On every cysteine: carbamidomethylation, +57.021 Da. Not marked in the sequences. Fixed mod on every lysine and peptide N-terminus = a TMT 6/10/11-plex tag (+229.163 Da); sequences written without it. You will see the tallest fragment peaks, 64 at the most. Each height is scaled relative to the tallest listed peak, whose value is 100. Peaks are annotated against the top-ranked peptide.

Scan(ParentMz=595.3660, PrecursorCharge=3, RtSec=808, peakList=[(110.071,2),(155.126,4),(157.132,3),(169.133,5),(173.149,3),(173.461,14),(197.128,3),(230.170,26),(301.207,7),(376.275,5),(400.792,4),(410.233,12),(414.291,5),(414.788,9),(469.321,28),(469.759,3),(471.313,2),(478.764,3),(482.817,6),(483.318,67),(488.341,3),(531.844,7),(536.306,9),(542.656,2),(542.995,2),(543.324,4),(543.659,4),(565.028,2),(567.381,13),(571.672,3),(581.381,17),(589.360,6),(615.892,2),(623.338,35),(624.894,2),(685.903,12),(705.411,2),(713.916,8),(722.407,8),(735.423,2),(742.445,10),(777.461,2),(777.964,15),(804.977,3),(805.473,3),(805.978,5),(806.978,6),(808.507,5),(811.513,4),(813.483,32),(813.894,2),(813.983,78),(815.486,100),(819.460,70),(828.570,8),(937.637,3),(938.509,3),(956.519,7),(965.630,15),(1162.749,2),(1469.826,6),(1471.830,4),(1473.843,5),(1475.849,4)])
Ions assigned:
H immonium 110.071
int PV-CO 169.133
int PV 197.128
cleaved tag 230.170
b(1) 301.207
y(1) 376.275
y(5)^2 410.233
b(2) 414.291
b(4)^2 414.788
y(6)-H2O^2 469.759
b(3) 471.313
y(6)^2 478.764
b(5)^2 483.318
b(6)^2 531.844
y(2) 536.306
b(7)^2 581.381
precursor-H2O^3 589.360
b(8)-H2O^2 615.892
y(3) 623.338
b(8)^2 624.894
y(8)^2 685.903
y(4) 722.407
y(9)^2 742.445
y(5) 819.460
b(4) 828.570
a(5) 937.637
y(6)-H2O 938.509
y(6) 956.519
b(5) 965.630
What it could be:
  ALGKHPVSCK [confident, 99%]
Chemical formula: C71[13C]12H141N18[15N]3O19S
Matched intensity: 49%
Backbone bonds with an ion: 9 of 9
Source protein: Hydroxyacyl-coenzyme A dehydrogenase, mitochondrial (HADH, Q16836)
Residues: 203-212
Residues whose order the peaks leave open: none

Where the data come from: The biological source of the sample is Homo sapiens. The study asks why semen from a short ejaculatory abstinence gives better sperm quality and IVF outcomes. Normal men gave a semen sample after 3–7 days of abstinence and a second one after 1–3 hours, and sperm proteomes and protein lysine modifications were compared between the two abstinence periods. Recorded for this sample: material: sperm from semen; clinical group: normal. The protein sample was treated with trypsin for digestion. Instrument: Orbitrap Fusion (fragmentation by HCD).